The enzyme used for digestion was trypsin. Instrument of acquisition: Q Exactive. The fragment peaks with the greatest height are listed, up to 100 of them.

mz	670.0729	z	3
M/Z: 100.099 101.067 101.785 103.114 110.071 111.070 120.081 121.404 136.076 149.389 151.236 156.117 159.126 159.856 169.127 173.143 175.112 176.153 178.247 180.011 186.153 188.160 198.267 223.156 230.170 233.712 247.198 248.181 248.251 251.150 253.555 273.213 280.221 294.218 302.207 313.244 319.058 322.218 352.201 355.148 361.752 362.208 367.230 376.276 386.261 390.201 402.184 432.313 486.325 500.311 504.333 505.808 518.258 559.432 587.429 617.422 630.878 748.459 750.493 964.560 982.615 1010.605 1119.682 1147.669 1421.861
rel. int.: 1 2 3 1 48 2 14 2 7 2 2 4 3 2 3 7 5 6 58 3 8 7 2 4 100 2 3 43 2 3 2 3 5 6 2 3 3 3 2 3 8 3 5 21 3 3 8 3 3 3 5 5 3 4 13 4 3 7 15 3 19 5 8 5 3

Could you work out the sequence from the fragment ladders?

A neutral mass of 2007.197 Da follows from the precursor at m/z 670.0729 with charge 3+.

Start at 19.018 (water plus a proton) and follow the y series from the C-terminus:
y1 376.276: +357.258 = K(+229.16)
y2 504.333: +128.057 = Q
y3 617.422: +113.089 = L/I
y4 748.459: +131.037 = M
Between the last y ion and the whole peptide (MH+): 1259.75 = a gap of unknown composition

b series, N-terminal end first, starting from the mass of a proton (1.007):
b1 587.429: +586.422 = K(+229.16) with the terminal +229.16
b2 750.493: +163.064 = Y
b4 1010.605: +260.112 = perhaps L/I + M(+15.99), or P + Y (order unknown)
b5 1147.669: +137.064 = H

Across the two ladders, b 1147.669 to the complement of y 748.459: 113.08 = L/I

What the steps support is [TMT6plex]-K[TMT6plex]Y{260.112}HLMLQK[TMT6plex]; they leave the rest open. I and L are not distinguished.

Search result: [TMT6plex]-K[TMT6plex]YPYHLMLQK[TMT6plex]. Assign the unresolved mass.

260.112 Da is PY, whose residues add up to 260.116.
Total: 2007.195 Da calculated, 2007.197 Da from the precursor.

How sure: very high
Peaks accounted for:
intact tag: 230.170
Imm-H: 110.071
y1: 376.276
a4: 982.615
b2: 750.493
b1: 587.429
Imm-Y: 136.076
y4: 748.459
b1²⁺: 294.218
b5: 1147.669
y2: 504.333
b4²⁺: 505.808
b4: 1010.605
y3: 617.422
a1: 559.432
b6²⁺: 630.878
y2-H2O: 486.325